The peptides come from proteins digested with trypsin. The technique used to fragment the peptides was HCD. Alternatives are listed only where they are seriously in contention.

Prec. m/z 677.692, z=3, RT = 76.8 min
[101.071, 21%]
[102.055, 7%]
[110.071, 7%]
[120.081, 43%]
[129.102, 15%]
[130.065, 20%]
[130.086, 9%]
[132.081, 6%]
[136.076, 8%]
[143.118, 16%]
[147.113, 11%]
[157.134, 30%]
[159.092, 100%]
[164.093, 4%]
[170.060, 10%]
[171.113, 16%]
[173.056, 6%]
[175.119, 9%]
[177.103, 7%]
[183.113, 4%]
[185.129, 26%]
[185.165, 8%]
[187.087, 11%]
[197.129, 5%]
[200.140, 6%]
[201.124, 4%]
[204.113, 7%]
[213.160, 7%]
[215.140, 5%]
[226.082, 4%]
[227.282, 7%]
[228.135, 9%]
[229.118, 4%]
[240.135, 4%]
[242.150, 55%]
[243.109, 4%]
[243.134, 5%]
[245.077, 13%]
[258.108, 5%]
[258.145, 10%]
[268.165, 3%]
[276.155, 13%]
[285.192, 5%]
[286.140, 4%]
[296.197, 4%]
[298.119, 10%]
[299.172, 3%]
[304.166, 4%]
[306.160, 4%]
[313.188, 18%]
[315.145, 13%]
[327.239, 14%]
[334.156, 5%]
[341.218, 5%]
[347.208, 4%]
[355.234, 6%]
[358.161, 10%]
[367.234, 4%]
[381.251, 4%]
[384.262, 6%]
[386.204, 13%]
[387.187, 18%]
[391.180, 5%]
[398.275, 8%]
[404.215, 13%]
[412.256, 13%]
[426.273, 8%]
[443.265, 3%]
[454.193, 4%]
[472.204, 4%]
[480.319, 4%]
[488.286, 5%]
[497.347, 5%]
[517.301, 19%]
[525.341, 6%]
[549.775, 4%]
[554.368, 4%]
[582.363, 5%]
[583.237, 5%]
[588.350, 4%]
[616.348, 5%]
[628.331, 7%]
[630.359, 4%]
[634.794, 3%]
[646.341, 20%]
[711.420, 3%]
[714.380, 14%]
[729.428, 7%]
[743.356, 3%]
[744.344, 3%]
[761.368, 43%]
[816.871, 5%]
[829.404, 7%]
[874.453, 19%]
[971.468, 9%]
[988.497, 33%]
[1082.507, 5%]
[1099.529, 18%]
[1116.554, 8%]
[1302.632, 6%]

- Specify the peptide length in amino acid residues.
  The peptide is 18 residues long.

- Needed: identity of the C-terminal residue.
  K (lysine).

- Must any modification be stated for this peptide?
  The answer is no.

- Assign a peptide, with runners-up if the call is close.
  LAGLAVGFWQNLDELQEK (0.99)

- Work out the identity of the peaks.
  159.09  immonium W
242.15  b3
761.37  y6
120.08  immonium F
988.50  y8
157.13  a2
185.13  b2
101.07  immonium Q
646.34  y5
517.30  y4
874.45  y7
387.19  y3-NH3
1099.53  y9-NH3
313.19  internal-AGLA
143.12  internal-GL-CO
171.11  internal-GL
129.10  y1-H2O
327.24  a4
315.15  internal-WQ
404.22  y3
276.16  y2
245.08  internal-DE
386.20  y3-H2O
147.11  y1
358.16  internal-LDE
258.15  y2-H2O
228.14  internal-NL
971.47  y8-NH3
130.09  y1-NH3
398.28  a5
426.27  b5
1116.55  y9
628.33  y5-H2O
102.06  immonium E
729.43  b8
1302.63  y10
525.34  b6
200.14  internal-NL-CO
355.23  b4
215.14  internal-EL-CO
341.22  internal-GLAV
334.16  internal-FW
391.18  internal-GFW
243.13  internal-EL
497.35  a6
258.11  internal-QE
582.36  b7
472.20  internal-NLDE
201.12  internal-LD-CO
243.11  internal-QN
306.16  internal-FW-CO
229.12  internal-LD
549.78  y9-H2O(2+)
304.17  internal-VGF
554.37  a7
743.36  y6-H2O
744.34  y6-NH3
711.42  b8-H2O

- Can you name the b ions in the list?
  b2, b3, b4, b5, b6, b7 and b8.

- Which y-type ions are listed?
  y1, y2, y3, y4, y5, y6, y7, y8, y9 and y10.